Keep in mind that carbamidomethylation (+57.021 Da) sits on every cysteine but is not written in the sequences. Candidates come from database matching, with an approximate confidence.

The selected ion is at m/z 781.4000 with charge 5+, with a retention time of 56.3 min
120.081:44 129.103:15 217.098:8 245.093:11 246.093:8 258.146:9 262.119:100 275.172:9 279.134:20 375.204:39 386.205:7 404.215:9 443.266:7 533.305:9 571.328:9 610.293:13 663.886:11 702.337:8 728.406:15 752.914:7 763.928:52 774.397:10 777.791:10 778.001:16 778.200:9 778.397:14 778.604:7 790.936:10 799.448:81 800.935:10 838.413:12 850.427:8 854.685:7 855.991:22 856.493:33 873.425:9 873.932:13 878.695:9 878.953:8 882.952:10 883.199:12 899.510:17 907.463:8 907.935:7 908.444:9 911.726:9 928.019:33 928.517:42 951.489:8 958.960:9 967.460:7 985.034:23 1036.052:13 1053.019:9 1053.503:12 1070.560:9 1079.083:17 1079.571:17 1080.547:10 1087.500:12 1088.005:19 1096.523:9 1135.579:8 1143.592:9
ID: FNILGTHTKVMNMEESTN(+0.98)GSLAAEFRHLQLKEQK [more likely than not] / FNILGTHTKVMN(+0.98)MEESTNGSLAAEFRHLQLKEQK [less likely]
Same sequence; the site is what is uncertain.
Observed mass: 3901.964 Da
Identified fragments (first sequence):
275.172	y2
404.215	y3
663.886	y10²⁺
728.406	y11²⁺
763.928	y12²⁺
799.448	y13²⁺
533.305	y13³⁺
855.991	y14²⁺
899.510	y15²⁺
928.019	y16²⁺
1036.052	y18²⁺
1079.571	y19²⁺
262.119	b2
375.204	b3
873.425	b15²⁺
967.460	b17²⁺
129.103	y1-H2O
258.146	y2-NH3
386.205	y3-H2O
790.936	y13-NH3²⁺
1070.560	y19-H2O²⁺
1135.579	y20-NH3²⁺
245.093	b2-NH3
907.935	b16-H2O²⁺
958.960	b17-NH3²⁺
1088.005	b20-H2O²⁺
777.791	prec-H2O⁵⁺
778.001	prec-NH3⁵⁺
246.093	int. MN
120.081	immonium F
778.200	prec-NH3⁵⁺ M+1
778.397	prec-NH3⁵⁺ M+2
778.604	prec-NH3⁵⁺ M+3
856.493	y14²⁺ M+1
873.932	b15²⁺ M+1
908.444	b16-H2O²⁺ M+1
928.517	y16²⁺ M+1

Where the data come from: Biological source: Homo sapiens. For digestion, trypsin was used. MS2 fragmentation method: HCD.